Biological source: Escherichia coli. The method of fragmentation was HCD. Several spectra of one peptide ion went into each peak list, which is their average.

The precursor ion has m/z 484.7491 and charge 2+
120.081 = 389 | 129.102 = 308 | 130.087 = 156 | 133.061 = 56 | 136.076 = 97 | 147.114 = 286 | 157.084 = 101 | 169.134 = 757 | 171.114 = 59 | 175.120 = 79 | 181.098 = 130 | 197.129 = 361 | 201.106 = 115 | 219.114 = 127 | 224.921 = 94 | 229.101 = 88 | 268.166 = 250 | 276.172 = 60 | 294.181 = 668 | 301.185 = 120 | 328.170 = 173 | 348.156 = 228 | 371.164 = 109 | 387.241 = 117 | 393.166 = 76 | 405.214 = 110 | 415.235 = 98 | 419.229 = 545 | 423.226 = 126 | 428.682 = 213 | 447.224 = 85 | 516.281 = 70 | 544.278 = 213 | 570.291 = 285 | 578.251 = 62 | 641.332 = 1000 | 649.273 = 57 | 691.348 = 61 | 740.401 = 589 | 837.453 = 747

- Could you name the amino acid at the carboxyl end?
  It is lysine (K).

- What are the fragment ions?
  y5+	641.332
int PV-CO	169.134
y7+	837.453
y2+	294.181
y6+	740.401
y7++	419.229
immonium F	120.081
int PV	197.129
y1-H2O+	129.102
y1+	147.114
y4+	570.291
int PVA	268.166
int AFE	348.156
int PVAFE	544.278
b3+	328.170
y1-NH3+	130.087
int AF	219.114
y3+	423.226
a2+	201.106
y3-H2O+	405.214
int PVAF	415.235
b2+	229.101
int VAFE	447.224
int PVAFEF	691.348
y2-H2O+	276.172
int VA	171.114

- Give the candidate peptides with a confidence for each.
  MPVAFEFK [99%]

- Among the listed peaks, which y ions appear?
  y1, y2, y3, y4, y5, y6 and y7.